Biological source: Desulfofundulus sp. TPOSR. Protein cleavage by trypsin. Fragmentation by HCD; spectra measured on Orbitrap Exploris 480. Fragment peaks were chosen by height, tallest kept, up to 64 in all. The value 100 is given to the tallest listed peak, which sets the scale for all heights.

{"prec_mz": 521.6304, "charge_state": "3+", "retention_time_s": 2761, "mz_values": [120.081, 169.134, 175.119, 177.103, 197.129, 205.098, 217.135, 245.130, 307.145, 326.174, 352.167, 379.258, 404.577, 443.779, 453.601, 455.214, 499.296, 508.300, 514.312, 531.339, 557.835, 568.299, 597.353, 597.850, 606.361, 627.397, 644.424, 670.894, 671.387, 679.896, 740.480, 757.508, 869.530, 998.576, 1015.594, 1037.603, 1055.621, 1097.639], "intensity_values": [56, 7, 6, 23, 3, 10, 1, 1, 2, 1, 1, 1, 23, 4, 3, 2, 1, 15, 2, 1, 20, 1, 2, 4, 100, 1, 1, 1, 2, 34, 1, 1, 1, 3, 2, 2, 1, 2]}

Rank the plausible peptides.
GFFPVEELLSLRR
P(correct): 99%

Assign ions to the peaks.
606.361 y10++ | 120.081 imm F | 679.896 y11++ | 404.577 y10+++ | 177.103 a2+ | 557.835 y9++ | 508.300 y8++ | 205.098 b2+ | 169.134 internal PV-CO | 175.119 y1+ | 597.850 y10-NH3++ | 443.779 y7++ | 197.129 internal PV | 998.576 y8-NH3+ | 453.601 y11+++ | 671.387 y11-NH3++ | 597.353 y10-H2O++ | 455.214 internal PVEE | 1015.594 y8+ | 514.312 y4-NH3+ | 1097.639 y9-NH3+ | 379.258 y6++ | 627.397 y5-NH3+ | 531.339 y4+ | 869.530 y7-NH3+ | 352.167 b3+ | 217.135 internal FP-CO | 326.174 internal PVE | 757.508 y6+ | 568.299 internal PVEEL | 740.480 y6-NH3+ | 670.894 y11-H2O++ | 644.424 y5+ | 499.296 y8-H2O++ | 245.130 internal FP